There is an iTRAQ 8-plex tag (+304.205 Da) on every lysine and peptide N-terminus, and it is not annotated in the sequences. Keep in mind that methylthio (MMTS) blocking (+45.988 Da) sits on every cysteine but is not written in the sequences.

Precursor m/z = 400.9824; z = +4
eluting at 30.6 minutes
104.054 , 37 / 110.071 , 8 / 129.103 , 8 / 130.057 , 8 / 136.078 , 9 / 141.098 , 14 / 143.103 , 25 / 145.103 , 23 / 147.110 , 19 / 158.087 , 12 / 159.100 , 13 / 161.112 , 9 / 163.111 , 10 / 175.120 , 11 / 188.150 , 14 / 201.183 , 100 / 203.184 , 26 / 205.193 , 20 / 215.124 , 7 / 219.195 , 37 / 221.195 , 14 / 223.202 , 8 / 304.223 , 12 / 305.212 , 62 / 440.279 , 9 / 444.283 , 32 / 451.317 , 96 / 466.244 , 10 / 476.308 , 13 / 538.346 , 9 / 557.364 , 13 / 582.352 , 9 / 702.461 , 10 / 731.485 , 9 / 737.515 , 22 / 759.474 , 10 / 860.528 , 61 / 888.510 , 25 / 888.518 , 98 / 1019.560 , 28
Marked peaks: imm(M) (104.05), intact tag (305.21), y1 (451.32), b2-NH3 (557.36), y2 (582.35), b3 (702.46), a4 (731.49), b4 (759.47), a5 (860.53), b5 (888.52), b6 (1019.56)
Peptide: RLQGEMMK
Posterior probability: 99%
Share of listed intensity explained: 45%
Bond coverage: 5 of 7
Protein match: Vesicle-associated membrane protein-associated protein A (VAPA, Q9P0L0)
Residues: 181-188
Precursor neutral mass: 1599.900 Da

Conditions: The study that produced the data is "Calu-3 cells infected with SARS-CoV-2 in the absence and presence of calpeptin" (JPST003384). Species: Homo sapiens. The sample: strain: Calu-3; material: cells. Proteins were subjected to digestion with trypsin. Run on TripleTOF 5600.